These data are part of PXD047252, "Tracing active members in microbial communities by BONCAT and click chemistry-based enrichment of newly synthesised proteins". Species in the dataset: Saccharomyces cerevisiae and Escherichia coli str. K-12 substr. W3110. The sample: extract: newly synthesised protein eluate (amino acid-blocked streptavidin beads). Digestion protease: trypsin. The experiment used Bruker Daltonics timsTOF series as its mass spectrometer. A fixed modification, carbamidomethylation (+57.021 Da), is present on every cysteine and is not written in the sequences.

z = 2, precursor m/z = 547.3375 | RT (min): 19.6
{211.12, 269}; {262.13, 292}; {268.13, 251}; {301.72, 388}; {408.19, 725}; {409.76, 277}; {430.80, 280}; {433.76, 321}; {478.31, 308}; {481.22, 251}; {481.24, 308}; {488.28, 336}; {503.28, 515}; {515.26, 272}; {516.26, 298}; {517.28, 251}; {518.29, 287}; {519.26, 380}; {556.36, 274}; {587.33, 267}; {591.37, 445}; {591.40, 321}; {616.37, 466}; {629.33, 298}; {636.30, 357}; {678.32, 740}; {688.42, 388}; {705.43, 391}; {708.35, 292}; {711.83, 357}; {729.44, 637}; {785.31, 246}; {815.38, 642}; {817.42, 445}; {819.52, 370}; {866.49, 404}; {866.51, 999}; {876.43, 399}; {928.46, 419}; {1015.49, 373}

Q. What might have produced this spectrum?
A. KVHIINLEK (prob. 99%)

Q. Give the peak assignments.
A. 866.51 y7 | 729.44 y6 | 503.28 y4 | 616.37 y5 | 705.43 b6 | 688.42 b6-NH3 | 433.76 y7++ | 591.40 b5 | 478.31 b4 | 409.76 b7++

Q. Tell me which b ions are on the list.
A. b4, b5, b6 and b7.

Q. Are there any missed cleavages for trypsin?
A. 1 missed, following K1.

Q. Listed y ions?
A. y4, y5, y6 and y7.